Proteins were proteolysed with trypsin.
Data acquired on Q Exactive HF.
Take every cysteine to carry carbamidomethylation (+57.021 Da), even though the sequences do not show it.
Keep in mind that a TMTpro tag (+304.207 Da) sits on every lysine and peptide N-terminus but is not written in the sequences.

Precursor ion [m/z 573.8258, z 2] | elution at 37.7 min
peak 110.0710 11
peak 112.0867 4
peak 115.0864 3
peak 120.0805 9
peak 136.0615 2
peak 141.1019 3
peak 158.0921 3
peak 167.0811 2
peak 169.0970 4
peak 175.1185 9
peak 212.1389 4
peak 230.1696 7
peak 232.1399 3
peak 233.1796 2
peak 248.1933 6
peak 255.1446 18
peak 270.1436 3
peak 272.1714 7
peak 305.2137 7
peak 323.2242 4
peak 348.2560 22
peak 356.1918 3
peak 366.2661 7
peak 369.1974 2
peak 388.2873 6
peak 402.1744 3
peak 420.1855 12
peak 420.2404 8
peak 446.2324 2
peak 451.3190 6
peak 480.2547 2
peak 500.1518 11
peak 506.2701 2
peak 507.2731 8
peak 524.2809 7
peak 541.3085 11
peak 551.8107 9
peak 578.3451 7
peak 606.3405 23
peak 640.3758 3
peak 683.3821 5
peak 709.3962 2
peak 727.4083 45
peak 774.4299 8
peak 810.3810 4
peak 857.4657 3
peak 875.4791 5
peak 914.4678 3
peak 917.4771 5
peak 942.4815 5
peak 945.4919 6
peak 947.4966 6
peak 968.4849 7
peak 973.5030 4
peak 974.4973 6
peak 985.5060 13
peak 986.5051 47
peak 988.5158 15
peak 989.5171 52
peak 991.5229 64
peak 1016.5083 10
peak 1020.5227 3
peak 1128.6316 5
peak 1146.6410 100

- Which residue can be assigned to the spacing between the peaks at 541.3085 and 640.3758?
  Peak-to-peak difference 99.0673; matches valine (V), residue mass 99.0684.

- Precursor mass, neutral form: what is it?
  Result 1145.637 Da; calc: (m/z − 1.00728) × 2.

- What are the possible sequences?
  * DSVPATPR 99%

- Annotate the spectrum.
  112.09 R-NH3 immonium | 158.09 y1-NH3 | 175.12 y1 | 255.14 y2-NH3 | 270.14 int(PAT) | 272.17 y2 | 305.21 intact tag | 356.19 y3-NH3 | 420.24 b1 | 507.27 b2 | 524.28 y5-NH3 | 541.31 y5 | 578.35 a3 | 606.34 b3 | 640.38 y6 | 709.40 y7-H2O | 727.41 y7 | 774.43 b5 | 857.47 b6-H2O | 875.48 b6 | 1146.64 parent

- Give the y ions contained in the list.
  y1, y2, y5, y6 and y7.

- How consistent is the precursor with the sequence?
  With a calculated m/z of 573.8255, the error comes to +0.5 ppm.

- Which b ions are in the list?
  b1, b2, b3, b5 and b6.

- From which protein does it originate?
  Isoaspartyl peptidase/L-asparaginase (Asrgl1, Q8VI04), residues 12 to 19.